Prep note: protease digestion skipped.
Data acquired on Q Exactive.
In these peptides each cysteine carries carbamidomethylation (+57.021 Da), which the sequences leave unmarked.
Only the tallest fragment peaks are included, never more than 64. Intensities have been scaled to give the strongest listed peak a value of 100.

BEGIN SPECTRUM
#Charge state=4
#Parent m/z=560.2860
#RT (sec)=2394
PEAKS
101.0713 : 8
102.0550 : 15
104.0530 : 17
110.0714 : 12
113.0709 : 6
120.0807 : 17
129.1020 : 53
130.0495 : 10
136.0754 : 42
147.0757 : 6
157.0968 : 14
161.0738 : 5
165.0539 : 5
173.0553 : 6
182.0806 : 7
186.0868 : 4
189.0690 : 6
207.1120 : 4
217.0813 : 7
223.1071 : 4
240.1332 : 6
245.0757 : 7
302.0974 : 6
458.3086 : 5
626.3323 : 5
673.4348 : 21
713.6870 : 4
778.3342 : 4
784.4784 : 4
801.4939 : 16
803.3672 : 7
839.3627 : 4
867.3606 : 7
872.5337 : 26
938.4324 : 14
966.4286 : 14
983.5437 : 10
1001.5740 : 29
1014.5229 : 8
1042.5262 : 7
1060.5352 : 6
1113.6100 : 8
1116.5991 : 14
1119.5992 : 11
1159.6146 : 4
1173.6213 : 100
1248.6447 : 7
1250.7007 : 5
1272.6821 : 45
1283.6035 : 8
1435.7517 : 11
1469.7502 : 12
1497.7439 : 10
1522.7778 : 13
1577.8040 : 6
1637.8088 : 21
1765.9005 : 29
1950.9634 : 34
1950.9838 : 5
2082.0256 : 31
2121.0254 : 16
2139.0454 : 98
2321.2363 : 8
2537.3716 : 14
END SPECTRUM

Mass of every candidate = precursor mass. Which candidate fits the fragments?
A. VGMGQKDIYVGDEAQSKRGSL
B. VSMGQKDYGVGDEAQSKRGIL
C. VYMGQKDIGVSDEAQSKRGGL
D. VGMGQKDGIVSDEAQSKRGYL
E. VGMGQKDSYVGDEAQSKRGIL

The answer is E, VGMGQKDSYVGDEAQSKRGIL.

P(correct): 99%
Marked peaks:
Q immonium	101.07
E immonium	102.06
M immonium	104.05
a2	129.10
Y immonium	136.08
b2	157.10
internal-GM-28	161.07
internal-GD	173.06
internal-GQ	186.09
internal-GM	189.07
internal-DE-28	217.08
internal-DE	245.08
internal-GDE	302.10
y4	458.31
y6	673.43
y20(3+)	713.69
y7	801.49
b8	803.37
y8	872.53
a9	938.43
b9	966.43
y9	1001.57
y10	1116.60
y11	1173.62
y12	1272.68
y13	1435.75
y14	1522.78
y15	1637.81
y16	1765.90
y18	1950.98
y19	2082.03
y20-18	2121.03
y20	2139.05